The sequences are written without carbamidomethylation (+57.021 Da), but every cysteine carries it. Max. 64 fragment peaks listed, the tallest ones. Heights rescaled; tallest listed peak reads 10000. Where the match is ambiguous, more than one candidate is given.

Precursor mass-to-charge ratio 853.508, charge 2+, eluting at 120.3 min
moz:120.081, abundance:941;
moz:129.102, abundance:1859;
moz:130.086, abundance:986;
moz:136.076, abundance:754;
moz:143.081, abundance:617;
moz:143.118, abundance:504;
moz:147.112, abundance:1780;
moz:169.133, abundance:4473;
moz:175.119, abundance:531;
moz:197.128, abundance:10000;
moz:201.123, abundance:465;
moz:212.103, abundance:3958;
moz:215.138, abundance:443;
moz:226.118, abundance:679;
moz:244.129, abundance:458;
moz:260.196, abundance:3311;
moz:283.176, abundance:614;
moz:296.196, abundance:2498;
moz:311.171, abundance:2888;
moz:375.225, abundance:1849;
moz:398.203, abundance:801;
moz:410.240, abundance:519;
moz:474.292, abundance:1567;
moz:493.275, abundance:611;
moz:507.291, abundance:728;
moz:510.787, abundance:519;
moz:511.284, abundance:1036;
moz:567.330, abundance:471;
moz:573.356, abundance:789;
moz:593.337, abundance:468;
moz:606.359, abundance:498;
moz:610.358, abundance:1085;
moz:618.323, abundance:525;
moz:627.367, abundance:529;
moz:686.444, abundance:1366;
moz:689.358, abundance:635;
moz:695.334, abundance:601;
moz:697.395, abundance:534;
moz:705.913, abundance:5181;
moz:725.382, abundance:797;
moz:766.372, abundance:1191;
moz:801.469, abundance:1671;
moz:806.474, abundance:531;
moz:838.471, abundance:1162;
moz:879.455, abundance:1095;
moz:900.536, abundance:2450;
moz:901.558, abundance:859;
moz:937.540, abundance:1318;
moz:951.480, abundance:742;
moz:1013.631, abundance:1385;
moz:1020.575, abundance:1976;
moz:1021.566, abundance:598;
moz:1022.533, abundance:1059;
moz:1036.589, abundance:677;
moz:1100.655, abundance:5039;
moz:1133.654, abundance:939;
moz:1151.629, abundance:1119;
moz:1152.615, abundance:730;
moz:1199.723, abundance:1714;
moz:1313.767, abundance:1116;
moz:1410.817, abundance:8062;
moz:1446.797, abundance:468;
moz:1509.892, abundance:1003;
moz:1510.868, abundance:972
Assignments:
129.102	y1-H2O
130.086	y1-NH3
147.112	y1
169.133	a2
197.128	b2
201.123	internal SL
212.103	internal PN
260.196	y2
296.196	b3
311.171	internal VPN
375.225	y3
398.203	internal PNVS
410.240	internal VPNV
474.292	y4
507.291	b5
511.284	internal PNVSL
573.356	y5
606.359	b6
610.358	internal PNVSLV
686.444	y6
697.395	y13-NH3++
705.913	y13++
801.469	y7
806.474	b8
900.536	y8
1013.631	y9
1020.575	b10
1100.655	y10
1133.654	b11
1199.723	y11
1313.767	y12
1410.817	y13
1509.892	y14
Shortlist: {"VPVPNVSLVDLVVDLK": 0.99}
Mods: none; Monoisotopic mass: 1705.0026 Da; Intensity explained: 77%; Organism: Bacillus atrophaeus; Measured neutral mass: 1705.001 Da; Order taken from the database: V1-P2

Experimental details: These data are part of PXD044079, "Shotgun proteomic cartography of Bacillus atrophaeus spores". The sample is from Bacillus atrophaeus ATCC 9372. Sample details: strain: ATCC 9372; material: spores; extract: SDS-PAGE single band, trypsin digest. The digest was prepared with trypsin. Instrument of acquisition: Q Exactive HF.